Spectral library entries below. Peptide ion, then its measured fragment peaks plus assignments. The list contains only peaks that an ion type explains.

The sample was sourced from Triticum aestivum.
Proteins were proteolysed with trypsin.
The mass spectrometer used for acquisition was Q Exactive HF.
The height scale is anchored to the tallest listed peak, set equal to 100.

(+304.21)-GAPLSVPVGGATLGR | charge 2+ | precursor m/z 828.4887
169.133	5	internal VP-CO
175.119	14	y1
197.128	3	internal VP
215.113	4	y2-NH3
280.166	9	internal PLS-H2O
298.176	6	internal PLS
328.198	4	y3-NH3
362.231	65	b1
382.208	8	internal PVGGA
405.273	38	a2
433.268	61	b2
483.257	4	internal PVGGAT
631.351	8	y7
643.405	11	b4
712.426	7	b5-H2O
730.434	12	b5
809.460	5	y9-H2O
810.449	11	y9-NH3
926.540	8	y10
1013.573	12	y11
1126.654	7	y12
1223.708	100	y13
1294.753	13	y14
P(correct): 99%